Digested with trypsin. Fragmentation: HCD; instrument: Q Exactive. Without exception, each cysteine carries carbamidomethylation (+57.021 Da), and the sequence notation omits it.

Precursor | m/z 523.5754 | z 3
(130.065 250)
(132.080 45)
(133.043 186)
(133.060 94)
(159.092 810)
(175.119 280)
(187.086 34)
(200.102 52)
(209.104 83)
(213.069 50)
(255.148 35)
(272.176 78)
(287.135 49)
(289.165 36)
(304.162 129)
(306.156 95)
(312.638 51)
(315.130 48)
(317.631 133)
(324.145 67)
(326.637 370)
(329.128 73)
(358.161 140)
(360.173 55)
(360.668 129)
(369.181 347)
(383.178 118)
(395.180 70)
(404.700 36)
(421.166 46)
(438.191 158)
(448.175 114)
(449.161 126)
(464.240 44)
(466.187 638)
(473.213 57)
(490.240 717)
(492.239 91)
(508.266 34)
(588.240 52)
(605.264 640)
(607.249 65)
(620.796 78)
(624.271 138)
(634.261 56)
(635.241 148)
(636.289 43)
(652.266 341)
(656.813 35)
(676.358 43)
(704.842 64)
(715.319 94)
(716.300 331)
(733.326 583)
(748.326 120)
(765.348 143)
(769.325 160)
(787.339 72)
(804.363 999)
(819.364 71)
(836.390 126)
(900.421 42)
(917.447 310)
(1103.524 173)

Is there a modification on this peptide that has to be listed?
No.

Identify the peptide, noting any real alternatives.
CPAHWLAQDWER
Confidence in the match: 99%

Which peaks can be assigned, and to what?
175.119 is y1 | 304.162 is y2 | 490.240 is y3 | 605.264 is y4 | 733.326 is y5 | 804.363 is y6 | 917.447 is y7 | 1103.524 is y8 | 620.796 is y9^2 | 704.842 is y11^2 | 329.128 is b3 | 466.187 is b4 | 652.266 is b5 | 326.637 is b5^2 | 765.348 is b6 | 383.178 is b6^2 | 836.390 is b7 | 287.135 is y2-NH3 | 473.213 is y3-NH3 | 588.240 is y4-NH3 | 715.319 is y5-H2O | 716.300 is y5-NH3 | 358.161 is y5-H2O^2 | 787.339 is y6-NH3 | 900.421 is y7-NH3 | 448.175 is b4-H2O | 634.261 is b5-H2O | 317.631 is b5-H2O^2 | 624.271 is b10-H2O^2 | 133.043 is a1 | 438.191 is a4 | 200.102 is AQ internal | 209.104 is AH internal | 306.156 is PAH internal | 315.130 is AQD internal | 324.145 is HW internal | 395.180 is AHW internal | 492.239 is PAHW internal | 508.266 is AHWL internal | 676.358 is PAHWLA internal | 159.092 is immonium W

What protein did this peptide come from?
ADAMTS-like protein 2 (Adamtsl2, Q7TSK7), residues 800 to 811.

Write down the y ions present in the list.
y1, y2, y3, y4, y5, y6, y7, y8, y9 and y11.

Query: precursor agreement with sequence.
Since the calculated m/z is 523.5736, the error works out to +3.4 ppm.

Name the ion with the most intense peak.
Ion y6 is the peak at m/z 804.363: the last 6 residues (AQDWER), charge 1+.